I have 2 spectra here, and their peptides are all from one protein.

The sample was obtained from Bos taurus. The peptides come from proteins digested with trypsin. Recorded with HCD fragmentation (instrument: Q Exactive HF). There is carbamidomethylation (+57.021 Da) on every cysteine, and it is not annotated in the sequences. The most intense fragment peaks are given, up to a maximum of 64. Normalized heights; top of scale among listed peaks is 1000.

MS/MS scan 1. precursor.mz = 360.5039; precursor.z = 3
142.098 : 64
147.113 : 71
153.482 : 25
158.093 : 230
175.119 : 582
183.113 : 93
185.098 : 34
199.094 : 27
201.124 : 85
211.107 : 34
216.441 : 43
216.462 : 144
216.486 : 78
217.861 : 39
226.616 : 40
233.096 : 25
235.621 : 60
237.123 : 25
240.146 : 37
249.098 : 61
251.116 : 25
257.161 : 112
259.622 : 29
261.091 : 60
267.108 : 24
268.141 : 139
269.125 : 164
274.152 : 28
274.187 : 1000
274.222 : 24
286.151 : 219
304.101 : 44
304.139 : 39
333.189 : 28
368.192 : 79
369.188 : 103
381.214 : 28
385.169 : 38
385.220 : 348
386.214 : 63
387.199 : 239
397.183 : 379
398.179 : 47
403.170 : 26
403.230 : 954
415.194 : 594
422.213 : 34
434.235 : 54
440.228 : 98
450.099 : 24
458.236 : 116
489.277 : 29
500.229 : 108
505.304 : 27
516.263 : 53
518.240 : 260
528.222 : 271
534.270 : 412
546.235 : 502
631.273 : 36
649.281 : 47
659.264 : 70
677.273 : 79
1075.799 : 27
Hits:
- EREMMEVR: 99%
Peak labels: 175.119 [y1], 274.187 [y2], 403.230 [y3], 534.270 [y4], 286.151 [b2], 415.194 [b3], 546.235 [b4], 677.273 [b5], 158.093 [y1-NH3], 257.161 [y2-NH3], 385.220 [y3-H2O], 516.263 [y4-H2O], 268.141 [b2-H2O], 269.125 [b2-NH3], 397.183 [b3-H2O], 199.094 [b3-H2O++], 528.222 [b4-H2O], 659.264 [b5-H2O], 387.199 [a3], 518.240 [a4], 649.281 [a5], 233.096 [internal EM-CO], 261.091 [internal EM]

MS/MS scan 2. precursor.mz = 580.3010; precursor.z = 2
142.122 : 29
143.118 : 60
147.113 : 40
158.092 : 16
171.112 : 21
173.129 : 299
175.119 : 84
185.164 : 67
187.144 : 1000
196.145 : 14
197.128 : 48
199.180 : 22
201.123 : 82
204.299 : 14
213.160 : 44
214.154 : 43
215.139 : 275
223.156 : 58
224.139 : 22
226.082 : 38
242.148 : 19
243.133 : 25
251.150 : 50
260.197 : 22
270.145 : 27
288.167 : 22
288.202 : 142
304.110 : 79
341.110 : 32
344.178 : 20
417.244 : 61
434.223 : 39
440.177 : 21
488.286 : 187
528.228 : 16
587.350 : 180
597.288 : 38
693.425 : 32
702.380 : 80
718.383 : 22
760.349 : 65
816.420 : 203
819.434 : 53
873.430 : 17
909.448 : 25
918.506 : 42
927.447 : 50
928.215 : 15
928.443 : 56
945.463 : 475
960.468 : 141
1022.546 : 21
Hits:
- TLENDVAELR: 99%
Peak labels: 175.119 [y1], 288.202 [y2], 417.244 [y3], 488.286 [y4], 587.350 [y5], 702.380 [y6], 816.420 [y7], 945.463 [y8], 215.139 [b2], 344.178 [b3], 158.092 [y1-NH3], 927.447 [y8-H2O], 928.443 [y8-NH3], 197.128 [b2-H2O], 187.144 [a2], 143.118 [internal VA-CO], 171.112 [internal VA], 243.133 [internal LE]
Probably mixed in: SISLYYTGEK (2+, m/z 580.80): 147.113 [y1], 201.123 [b2], 434.223 [y4], 597.288 [y5], 760.349 [y6], 873.430 [y7], 960.468 [y8]

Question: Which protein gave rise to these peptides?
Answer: Lamin-B2 (LMNB2, F1MJI7).

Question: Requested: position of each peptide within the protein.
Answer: TLENDVAELR (176-185), EREMMEVR (361-368).

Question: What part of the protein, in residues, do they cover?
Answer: Coverage = 18/628 residues = 3%.